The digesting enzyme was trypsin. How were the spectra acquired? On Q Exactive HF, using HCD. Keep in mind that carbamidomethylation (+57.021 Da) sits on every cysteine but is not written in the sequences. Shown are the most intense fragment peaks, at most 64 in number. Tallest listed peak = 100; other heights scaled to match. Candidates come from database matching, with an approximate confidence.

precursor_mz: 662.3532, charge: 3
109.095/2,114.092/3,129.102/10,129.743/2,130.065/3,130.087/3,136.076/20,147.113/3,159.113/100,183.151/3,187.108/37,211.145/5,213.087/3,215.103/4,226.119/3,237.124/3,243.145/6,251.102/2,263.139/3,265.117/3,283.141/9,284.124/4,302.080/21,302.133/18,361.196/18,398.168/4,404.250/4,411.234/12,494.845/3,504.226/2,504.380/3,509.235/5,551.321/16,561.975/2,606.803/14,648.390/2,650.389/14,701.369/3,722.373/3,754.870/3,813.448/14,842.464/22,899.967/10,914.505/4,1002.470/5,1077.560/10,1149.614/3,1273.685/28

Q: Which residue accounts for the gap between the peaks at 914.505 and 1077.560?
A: Gap 163.055: tyrosine (Y), residue mass 163.063.

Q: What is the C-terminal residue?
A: K, lysine.

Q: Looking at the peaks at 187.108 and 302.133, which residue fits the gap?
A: The two peaks differ by 115.025; this matches aspartate (D), residue mass 115.027.

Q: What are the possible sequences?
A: SVDPANKPVYTYVFSGIK
How sure: 99%

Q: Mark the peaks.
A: y1 (147.113); y3^2 (159.113); y4 (404.250); y5 (551.321); y6 (650.389); y7 (813.448); y8 (914.505); y9 (1077.560); y11 (1273.685); y15^2 (842.464); y15^3 (561.975); y16^2 (899.967); b2 (187.108); b3 (302.133); y1-H2O (129.102); y1-NH3 (130.087); b3-H2O (284.124); internal-DP (213.087); internal-VD (215.103); internal-YT-CO (237.124); internal-NK (243.145); internal-VY (263.139); internal-YT (265.117); internal-PAN (283.141); internal-DPAN (398.168); internal-PANK (411.234); immonium Y (136.076)